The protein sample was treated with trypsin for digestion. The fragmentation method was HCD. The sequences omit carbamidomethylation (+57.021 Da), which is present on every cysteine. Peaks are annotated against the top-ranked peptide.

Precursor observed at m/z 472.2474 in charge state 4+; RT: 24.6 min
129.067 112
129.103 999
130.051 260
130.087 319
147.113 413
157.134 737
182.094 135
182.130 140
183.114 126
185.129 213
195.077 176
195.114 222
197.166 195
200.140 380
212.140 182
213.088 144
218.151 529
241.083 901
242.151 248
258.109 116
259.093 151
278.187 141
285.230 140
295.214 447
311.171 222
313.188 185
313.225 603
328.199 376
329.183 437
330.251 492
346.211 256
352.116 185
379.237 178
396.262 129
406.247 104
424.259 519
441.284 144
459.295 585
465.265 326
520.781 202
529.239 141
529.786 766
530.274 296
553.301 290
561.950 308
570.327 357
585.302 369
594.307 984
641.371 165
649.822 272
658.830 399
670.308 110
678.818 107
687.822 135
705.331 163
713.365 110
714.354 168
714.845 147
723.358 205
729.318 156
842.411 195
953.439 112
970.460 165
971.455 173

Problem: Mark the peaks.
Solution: 129.103 is y1-H2O, 130.087 is y1-NH3, 147.113 is y1, 157.134 is int(AI-CO), 182.130 is b2-H2O, 183.114 is b2-NH3, 185.129 is int(AI), 200.140 is b2, 212.140 is b4-H2O^2, 218.151 is y2, 241.083 is int(EE-H2O), 242.151 is int(IQ), 258.109 is int(QE), 259.093 is int(EE), 285.230 is a3, 295.214 is b3-H2O, 313.188 is int(AIQ), 313.225 is b3, 328.199 is y3-H2O, 329.183 is y3-NH3, 346.211 is y3, 424.259 is b4-NH3, 441.284 is b4, 459.295 is y4, 465.265 is y8^2, 520.781 is y9-H2O^2, 529.239 is int(ERDQ), 529.786 is y9^2, 553.301 is b5-NH3, 570.327 is b5, 585.302 is y10-H2O^2, 594.307 is y10^2, 641.371 is y6-NH3, 649.822 is y11-H2O^2, 658.830 is y11^2, 670.308 is b11-NH3^2

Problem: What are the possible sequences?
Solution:
- KAIQEEEERDQALQAK (confident, 99%)

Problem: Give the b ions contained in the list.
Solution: b2, b3, b4 and b5.

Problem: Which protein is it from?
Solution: Probable splicing factor YJU2B (YJU2B, P13994), residues 195 to 210.